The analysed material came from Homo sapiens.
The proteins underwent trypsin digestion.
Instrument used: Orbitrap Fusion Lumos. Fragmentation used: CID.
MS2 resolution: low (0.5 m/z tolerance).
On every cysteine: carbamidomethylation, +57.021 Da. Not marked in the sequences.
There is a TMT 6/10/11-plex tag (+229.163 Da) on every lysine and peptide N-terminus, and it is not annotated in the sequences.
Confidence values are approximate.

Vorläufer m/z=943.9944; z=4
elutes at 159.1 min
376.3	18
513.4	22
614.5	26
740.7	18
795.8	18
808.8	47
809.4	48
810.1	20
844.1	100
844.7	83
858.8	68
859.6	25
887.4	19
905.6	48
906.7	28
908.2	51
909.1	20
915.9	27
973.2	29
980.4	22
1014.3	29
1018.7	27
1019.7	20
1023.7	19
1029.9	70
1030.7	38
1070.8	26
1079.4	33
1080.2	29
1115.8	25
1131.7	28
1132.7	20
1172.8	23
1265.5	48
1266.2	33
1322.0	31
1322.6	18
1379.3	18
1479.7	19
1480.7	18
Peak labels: y1+ 376.3, y2+ 513.4, y3+ 614.5, b10++ 740.7, b12++ 858.8, y5+ 905.6, y5+ 13C 906.7, b13++ 908.2, y14++ 915.9, y15++ 980.4, b15-H2O++ 1014.3, y6+ 1018.7, y6+ 13C 1019.7, y16++ 1029.9, y17++ 1079.4, y7+ 1131.7, y7+ 13C 1132.7, b18++ 1172.8, b20++ 1265.5, b21++ 1322.0, b10+ 1479.7, b10+ 13C 1480.7
Peptide: NDWETTIENFHVVETLADNAIIIYQTHK
Estimated probability: 99%
Could also be: none
PTMs: only the fixed ones; Error: -0.8 ppm; Share of listed intensity explained: 53%; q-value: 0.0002; Precursor neutral mass: 3771.948 Da